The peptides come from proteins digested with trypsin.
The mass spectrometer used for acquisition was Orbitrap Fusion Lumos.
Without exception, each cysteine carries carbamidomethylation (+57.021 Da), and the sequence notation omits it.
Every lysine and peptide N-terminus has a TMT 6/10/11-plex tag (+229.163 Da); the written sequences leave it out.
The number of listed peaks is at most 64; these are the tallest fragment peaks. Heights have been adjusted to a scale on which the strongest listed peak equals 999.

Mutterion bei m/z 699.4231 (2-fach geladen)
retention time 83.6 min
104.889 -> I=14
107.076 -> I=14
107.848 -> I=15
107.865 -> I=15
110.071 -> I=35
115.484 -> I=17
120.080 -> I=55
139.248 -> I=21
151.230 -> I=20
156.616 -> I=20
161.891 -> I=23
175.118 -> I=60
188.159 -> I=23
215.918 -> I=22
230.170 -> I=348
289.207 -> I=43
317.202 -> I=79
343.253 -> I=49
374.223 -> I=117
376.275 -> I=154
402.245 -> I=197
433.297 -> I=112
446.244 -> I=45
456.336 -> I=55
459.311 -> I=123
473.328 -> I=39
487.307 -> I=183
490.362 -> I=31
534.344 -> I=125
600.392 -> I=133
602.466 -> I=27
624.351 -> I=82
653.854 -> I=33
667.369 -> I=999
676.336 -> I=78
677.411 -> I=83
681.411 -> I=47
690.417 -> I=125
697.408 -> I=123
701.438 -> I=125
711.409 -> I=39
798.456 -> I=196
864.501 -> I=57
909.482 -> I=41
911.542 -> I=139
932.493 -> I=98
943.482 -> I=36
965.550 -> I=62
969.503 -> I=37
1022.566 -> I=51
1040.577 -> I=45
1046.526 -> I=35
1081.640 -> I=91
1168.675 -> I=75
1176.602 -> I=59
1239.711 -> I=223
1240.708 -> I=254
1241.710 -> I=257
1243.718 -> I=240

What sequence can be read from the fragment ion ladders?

Precursor: m/z 699.4231; charge: 2+; neutral mass: 1396.832 Da.

y-ion ladder, read starting at the C-terminus, from H2O plus a proton (19.018):
y1 376.275: +357.257 = K(+229.16)
y2 433.297: +57.022 = G
y3 534.344: +101.047 = T
y4 697.408: +163.064 = Y
y5 798.456: +101.048 = T
y6 911.542: +113.086 = L/I
y8 1081.640: +170.098 = a gap consistent with A + V, or G + L/I
Difference between MH+ and the last y ion: 316.20 = S with the terminal +229.16

Stepping through the b ions from the N-terminus, beginning from a proton (1.007):
b1 317.202: +316.195 = S with the terminal +229.16
b2 374.223: +57.021 = G
b3 487.307: +113.084 = L/I
b4 600.392: +113.085 = L/I
b5 701.438: +101.046 = T
b6 864.501: +163.063 = Y
b7 965.550: +101.049 = T
b8 1022.566: +57.016 = G
From the last b ion to the whole peptide (MH+ - H2O): 357.26 = K(+229.16)

The peptide in the match is SGLLTYTGK, at 1396.833 Da by calculation. The steps do not tell L from I, so the letters chosen there are not shown by the ladders.

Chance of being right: 0.99
Matched peaks:
y1 +K: 376.275
y2 +G: 433.297
y3 +T: 534.344
y4 +Y: 697.408
y5 +T: 798.456
y6 +L: 911.542
y8 +GL: 1081.640
b1 +S: 317.202
b2 +G: 374.223
b3 +L: 487.307
b4 +L: 600.392
b5 +T: 701.438
b6 +Y: 864.501
b7 +T: 965.550
b8 +G: 1022.566
a1: 289.207
a3: 459.311
precursor-H2O(2+): 690.417
intact tag: 230.170